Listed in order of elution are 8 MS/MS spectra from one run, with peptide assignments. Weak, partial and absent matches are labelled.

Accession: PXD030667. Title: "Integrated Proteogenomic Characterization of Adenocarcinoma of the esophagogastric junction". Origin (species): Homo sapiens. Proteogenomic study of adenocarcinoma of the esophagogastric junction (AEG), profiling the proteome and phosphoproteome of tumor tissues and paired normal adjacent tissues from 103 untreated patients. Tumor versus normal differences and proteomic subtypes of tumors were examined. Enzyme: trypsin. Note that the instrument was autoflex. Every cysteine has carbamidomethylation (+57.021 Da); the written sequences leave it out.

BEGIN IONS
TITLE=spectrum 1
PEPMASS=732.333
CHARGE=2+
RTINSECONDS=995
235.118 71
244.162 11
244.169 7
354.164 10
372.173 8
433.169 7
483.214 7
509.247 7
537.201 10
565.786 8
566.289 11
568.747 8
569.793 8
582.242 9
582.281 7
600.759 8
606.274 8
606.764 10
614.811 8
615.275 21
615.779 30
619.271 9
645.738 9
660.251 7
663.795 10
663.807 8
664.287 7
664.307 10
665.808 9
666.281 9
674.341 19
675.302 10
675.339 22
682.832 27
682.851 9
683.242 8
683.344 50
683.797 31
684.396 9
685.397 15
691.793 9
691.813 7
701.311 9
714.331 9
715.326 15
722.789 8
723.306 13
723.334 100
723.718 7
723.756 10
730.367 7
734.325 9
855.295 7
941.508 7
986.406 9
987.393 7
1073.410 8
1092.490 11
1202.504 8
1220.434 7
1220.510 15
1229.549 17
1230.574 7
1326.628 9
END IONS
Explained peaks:
b2: 235.12
y2: 244.17
b3-H2O: 354.16
b3: 372.17
y11-H3PO4++: 566.29
y11-H2O++: 606.27
y11-NH3++: 606.76
y12-H3PO4++: 614.81
y11++: 615.28
y11++ M+1: 615.78
y12++: 663.81
y12++ M+1: 664.31
precursor-H3PO4++: 683.34
y6: 684.40
precursor-H2O++: 723.33
y10: 1092.49
b11-H2O: 1202.50
b11: 1220.51
y11: 1229.55
y12: 1326.63
Possible peptides:
* HPHPGSS(ph)PETLPK | 0.65
* HPHPGS(ph)SPETLPK | 0.25

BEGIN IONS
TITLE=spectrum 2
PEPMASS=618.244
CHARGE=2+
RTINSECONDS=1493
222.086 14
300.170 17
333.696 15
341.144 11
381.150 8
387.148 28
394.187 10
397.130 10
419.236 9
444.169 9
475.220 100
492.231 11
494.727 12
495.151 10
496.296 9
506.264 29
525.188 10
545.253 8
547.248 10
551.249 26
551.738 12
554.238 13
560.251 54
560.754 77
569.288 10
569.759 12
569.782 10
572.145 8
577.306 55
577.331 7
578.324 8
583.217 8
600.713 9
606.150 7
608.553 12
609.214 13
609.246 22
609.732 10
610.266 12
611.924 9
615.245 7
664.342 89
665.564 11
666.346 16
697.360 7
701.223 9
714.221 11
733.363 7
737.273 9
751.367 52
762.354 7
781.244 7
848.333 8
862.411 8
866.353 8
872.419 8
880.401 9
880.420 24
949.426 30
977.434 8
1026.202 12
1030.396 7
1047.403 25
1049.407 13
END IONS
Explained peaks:
b4-H3PO4: 387.15
y3: 419.24
y9-H3PO4++: 475.22
y4: 506.26
b5: 572.15
y5: 577.31
precursor-H2O++: 609.25
precursor-NH3++: 609.73
y6: 664.34
y7-H2O: 733.36
y7: 751.37
y8-H2O: 862.41
b9-H3PO4: 866.35
y8: 880.42
y9-H3PO4: 949.43
y9-NH3: 1030.40
y9: 1047.40
Possible peptides:
* STS(ph)ESSASFPR | 0.98
Calculated mass: 1234.4867 Da; Order taken from the database: S1-T2, F9-R11

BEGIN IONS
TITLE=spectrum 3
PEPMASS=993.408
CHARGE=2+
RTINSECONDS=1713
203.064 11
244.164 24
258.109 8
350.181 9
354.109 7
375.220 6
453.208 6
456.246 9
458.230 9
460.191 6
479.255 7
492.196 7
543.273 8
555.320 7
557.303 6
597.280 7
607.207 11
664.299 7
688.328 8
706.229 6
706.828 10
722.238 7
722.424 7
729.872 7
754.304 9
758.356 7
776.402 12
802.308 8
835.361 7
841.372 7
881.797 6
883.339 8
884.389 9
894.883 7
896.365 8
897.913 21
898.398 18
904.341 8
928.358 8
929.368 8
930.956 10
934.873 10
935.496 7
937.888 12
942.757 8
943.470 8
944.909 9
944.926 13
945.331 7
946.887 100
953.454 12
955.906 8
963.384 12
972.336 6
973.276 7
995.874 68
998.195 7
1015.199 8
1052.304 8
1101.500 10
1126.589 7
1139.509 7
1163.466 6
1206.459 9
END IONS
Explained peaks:
y2: 244.16
y4: 456.25
y5: 555.32
y16-NH3++: 929.37
y16++: 937.89
b8: 1052.30
y10: 1101.50
Possible peptides:
* (pyro)-QEEEDRDS(ph)PGPQVPDPK | 0.90
Calculated mass: 1984.8051 Da; Order taken from the database: E2-D7, P9-Q12, P14-D15, P16-K17

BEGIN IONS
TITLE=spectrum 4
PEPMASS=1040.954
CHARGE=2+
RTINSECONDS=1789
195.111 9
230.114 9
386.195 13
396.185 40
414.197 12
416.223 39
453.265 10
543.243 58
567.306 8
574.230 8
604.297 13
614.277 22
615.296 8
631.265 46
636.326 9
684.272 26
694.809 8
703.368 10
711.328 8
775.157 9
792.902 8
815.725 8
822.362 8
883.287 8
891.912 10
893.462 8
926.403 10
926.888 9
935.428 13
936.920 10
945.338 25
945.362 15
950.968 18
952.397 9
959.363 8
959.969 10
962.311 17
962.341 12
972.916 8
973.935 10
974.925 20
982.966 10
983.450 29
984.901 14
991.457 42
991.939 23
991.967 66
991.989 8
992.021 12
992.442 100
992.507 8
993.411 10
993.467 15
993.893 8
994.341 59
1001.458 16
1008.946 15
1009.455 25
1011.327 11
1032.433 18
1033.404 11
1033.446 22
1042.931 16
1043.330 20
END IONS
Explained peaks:
y4: 416.22
b4: 453.27
b5: 567.31
b6-H2O: 636.33
y6: 684.27
y16-H3PO4++: 822.36
y9-H3PO4: 893.46
y17-H2O++: 926.89
y18-H3PO4++: 935.43
precursor-H3PO4++: 991.97
precursor-NH3++: 1032.43
Possible peptides:
* IPEINSSDM(ox)SAHVTS(ph)PSGR | 0.40
* IPEINSSDM(ox)S(ph)AHVTSPSGR | 0.30
* IPEINSS(ph)DM(ox)SAHVTSPSGR | 0.10

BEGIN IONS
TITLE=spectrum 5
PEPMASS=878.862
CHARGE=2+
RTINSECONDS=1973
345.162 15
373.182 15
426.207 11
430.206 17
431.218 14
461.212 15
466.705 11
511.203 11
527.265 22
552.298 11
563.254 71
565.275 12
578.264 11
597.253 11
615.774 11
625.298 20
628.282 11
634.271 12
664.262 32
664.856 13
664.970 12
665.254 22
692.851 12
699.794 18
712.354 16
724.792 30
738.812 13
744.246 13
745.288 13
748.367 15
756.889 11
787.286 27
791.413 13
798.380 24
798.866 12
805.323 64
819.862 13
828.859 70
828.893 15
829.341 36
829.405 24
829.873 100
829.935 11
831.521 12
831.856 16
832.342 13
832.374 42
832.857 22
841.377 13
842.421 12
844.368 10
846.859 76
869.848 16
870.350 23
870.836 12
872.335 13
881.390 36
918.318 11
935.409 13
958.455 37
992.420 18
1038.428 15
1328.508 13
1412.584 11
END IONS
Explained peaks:
b3: 373.18
b4: 430.21
b5: 527.27
y5: 563.25
y12++: 664.26
y7: 787.29
y15++: 805.32
precursor-H3PO4++: 829.87
precursor-CH4SO++: 846.86
precursor-H2O++: 869.85
precursor-NH3++: 870.35
y8: 918.32
Possible peptides:
* FPQGPPSQMGS(ph)PM(ox)GSR | 0.90
Calculated mass: 1755.7110 Da; Order taken from the database: P2-Q3, P6-Q8, G10-S11, P12-R16

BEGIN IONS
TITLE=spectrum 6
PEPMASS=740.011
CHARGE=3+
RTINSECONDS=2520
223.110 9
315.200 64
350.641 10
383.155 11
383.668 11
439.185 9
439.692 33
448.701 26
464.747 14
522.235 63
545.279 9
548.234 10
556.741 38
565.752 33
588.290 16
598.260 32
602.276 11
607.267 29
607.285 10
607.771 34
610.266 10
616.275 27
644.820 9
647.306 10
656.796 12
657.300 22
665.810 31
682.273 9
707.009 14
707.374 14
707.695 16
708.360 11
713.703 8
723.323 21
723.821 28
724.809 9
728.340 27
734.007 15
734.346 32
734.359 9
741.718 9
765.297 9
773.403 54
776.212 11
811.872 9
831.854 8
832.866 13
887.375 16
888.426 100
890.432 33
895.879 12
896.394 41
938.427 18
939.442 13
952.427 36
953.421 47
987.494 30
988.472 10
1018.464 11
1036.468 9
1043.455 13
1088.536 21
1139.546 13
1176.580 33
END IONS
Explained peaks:
y3: 315.20
b6-H2O++: 383.16
b7-H2O++: 439.69
b7++: 448.70
b8++: 522.24
b9-H2O++: 556.74
b9++: 565.75
y11++: 588.29
b10-H2O++: 607.27
b10-H2O++ M+1: 607.77
b10++: 616.28
b11-H2O++: 656.80
b11-NH3++: 657.30
b11++: 665.81
b5: 682.27
b12++: 723.32
b12++ M+1: 723.82
precursor-H2O+++: 734.01
precursor-NH3+++: 734.35
b6-H2O: 765.30
y7: 773.40
b15-NH3++: 887.38
y8: 888.43
b15++: 895.88
b7: 896.39
b16++: 952.43
y17++: 953.42
y9: 987.49
b18++: 1036.47
b8: 1043.46
y10: 1088.54
Possible peptides:
* RRS(ph)DSTLFSTVDTDEIPAK | 0.50
* RRSDS(ph)TLFSTVDTDEIPAK | 0.40
* RRSDST(ph)LFSTVDTDEIPAK | 0.05

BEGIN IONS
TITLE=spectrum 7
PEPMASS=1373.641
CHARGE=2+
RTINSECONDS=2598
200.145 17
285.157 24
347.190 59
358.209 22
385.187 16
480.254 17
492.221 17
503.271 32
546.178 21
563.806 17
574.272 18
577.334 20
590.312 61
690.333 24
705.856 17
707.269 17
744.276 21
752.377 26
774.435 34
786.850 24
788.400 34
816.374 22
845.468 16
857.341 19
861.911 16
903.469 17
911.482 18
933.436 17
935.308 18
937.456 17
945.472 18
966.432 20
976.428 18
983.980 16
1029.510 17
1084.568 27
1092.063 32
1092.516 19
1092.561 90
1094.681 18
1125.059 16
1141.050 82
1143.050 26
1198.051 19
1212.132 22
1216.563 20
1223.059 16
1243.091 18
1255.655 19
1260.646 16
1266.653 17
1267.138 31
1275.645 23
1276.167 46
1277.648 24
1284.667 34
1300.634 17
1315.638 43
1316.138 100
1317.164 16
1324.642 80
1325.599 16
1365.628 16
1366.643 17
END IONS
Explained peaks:
b3: 285.16
y3: 347.19
y5: 503.27
y6: 590.31
y14-NH3++: 690.33
y8: 774.44
b15-H3PO4++: 816.37
y9: 845.47
y22-H3PO4++: 1092.06
y21++: 1092.52
y22++: 1141.05
y23-NH3++: 1223.06
precursor-H3PO4++: 1324.64
Possible peptides:
* ANVT(ph)PQSSSELRPTT(ph)TAALASGVEAK | 0.25
* ANVT(ph)PQSSS(ph)ELRPTTTAALASGVEAK | 0.20
* ANVT(ph)PQSS(ph)SELRPTTTAALASGVEAK | 0.15
* ANVT(ph)PQSSSELRPTTT(ph)AALASGVEAK | 0.10

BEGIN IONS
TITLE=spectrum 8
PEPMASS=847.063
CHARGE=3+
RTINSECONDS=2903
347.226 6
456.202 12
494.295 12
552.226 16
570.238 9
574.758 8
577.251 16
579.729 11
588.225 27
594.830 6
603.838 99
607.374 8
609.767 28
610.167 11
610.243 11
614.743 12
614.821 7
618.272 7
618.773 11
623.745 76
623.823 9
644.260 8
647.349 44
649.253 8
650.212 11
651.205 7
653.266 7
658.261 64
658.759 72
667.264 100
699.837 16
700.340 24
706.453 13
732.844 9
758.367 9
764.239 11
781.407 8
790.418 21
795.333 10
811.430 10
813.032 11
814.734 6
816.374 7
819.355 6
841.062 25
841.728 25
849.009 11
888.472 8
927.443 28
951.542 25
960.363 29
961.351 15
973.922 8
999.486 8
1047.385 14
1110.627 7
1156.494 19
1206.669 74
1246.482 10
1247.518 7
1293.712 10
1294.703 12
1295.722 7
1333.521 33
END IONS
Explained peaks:
y3: 347.23
y4: 494.30
b12-H3PO4++: 574.76
b11++: 588.23
y12-H2O++: 594.83
y12++: 603.84
y5: 607.37
b5: 610.17
b12-H2O++: 614.74
b13-H3PO4++: 618.27
b12++: 623.75
y13++: 647.35
b13-H2O++: 658.26
b13-NH3++: 658.76
b13++: 667.26
y6: 706.45
b7: 764.24
y16-H2O++: 781.41
y16++: 790.42
precursor-H2O+++: 841.06
y18++: 888.47
y9: 951.54
b9: 960.36
b10: 1047.39
y12: 1206.67
b12: 1246.48
y13: 1293.71
b13: 1333.52
Possible peptides:
* SM(ox)AHS(ph)PGPVSQASPGTSSAVLFLSK | 0.80
* S(ph)M(ox)AHSPGPVSQASPGTSSAVLFLSK | 0.15